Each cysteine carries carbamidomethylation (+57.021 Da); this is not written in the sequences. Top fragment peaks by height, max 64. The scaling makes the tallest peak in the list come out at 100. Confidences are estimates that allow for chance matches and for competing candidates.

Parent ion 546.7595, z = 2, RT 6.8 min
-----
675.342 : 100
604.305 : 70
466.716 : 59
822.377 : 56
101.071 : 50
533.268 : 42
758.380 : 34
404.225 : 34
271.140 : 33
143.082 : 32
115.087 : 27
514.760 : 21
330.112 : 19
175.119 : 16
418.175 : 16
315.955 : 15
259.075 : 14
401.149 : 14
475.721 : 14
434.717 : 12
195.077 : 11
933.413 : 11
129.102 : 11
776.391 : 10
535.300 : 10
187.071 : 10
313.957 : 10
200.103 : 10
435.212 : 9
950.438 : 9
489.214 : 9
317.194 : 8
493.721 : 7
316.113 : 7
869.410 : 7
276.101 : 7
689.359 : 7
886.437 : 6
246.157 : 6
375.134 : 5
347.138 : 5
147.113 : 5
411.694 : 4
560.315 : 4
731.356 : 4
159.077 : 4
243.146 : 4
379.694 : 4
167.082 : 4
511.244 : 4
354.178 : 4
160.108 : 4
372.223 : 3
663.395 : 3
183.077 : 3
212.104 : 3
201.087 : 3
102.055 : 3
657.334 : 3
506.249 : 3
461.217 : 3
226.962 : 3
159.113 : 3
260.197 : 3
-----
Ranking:
1. AAQM(ox)AAESAAR (0.99)
Mods: oxidation on M4 | Calculated monoisotopic mass: 1091.5030 Da | Matched intensity: 78% | Backbone bonds with an ion: 10 of 10 | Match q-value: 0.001 | Organism: Streptomyces albidoflavus | Neutral mass: 1091.504 Da | Cleavage: one end was not made by the enzyme | Stretches of unproven order: none
What each peak is:
-----
675.342 : 100 y7
604.305 : 70 y6
466.716 : 59 y9-H2O++
822.377 : 56 y8
101.071 : 50 immonium Q
533.268 : 42 y5
758.380 : 34 y8-CH4SO
404.225 : 34 y4
271.140 : 33 b3
143.082 : 32 b2
115.087 : 27 a2
514.760 : 21 precursor-CH4SO++
330.112 : 19 ?
175.119 : 16 y1
418.175 : 16 b4
315.955 : 15 ?
259.075 : 14 ?
401.149 : 14 b4-NH3
475.721 : 14 y9++
434.717 : 12 ?
195.077 : 11 ?
933.413 : 11 y9-NH3
129.102 : 11 ?
776.391 : 10 ?
535.300 : 10 ?
187.071 : 10 ?
313.957 : 10 ?
200.103 : 10 internal-AQ
435.212 : 9 ?
950.438 : 9 y9
489.214 : 9 b5
317.194 : 8 y3
493.721 : 7 ?
316.113 : 7 ?
869.410 : 7 ?
276.101 : 7 internal-QM(ox)
689.359 : 7 ?
886.437 : 6 y9-CH4SO
246.157 : 6 y2
375.134 : 5 ?
347.138 : 5 internal-AQM(ox)
147.113 : 5 ?
411.694 : 4 y8++
560.315 : 4 ?
731.356 : 4 ?
159.077 : 4 internal-SA
243.146 : 4 a3
379.694 : 4 y8-CH4SO++
167.082 : 4 ?
511.244 : 4 y10++
354.178 : 4 b4-CH4SO
160.108 : 4 ?
372.223 : 3 ?
663.395 : 3 ?
183.077 : 3 internal-AE-H2O
212.104 : 3 ?
201.087 : 3 internal-AE
102.055 : 3 immonium E
657.334 : 3 y7-H2O
506.249 : 3 ?
461.217 : 3 a5
226.962 : 3 ?
159.113 : 3 ?
260.197 : 3 ?
-----

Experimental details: Digestion was done with trypsin. Instrument: Orbitrap Exploris 480, HCD.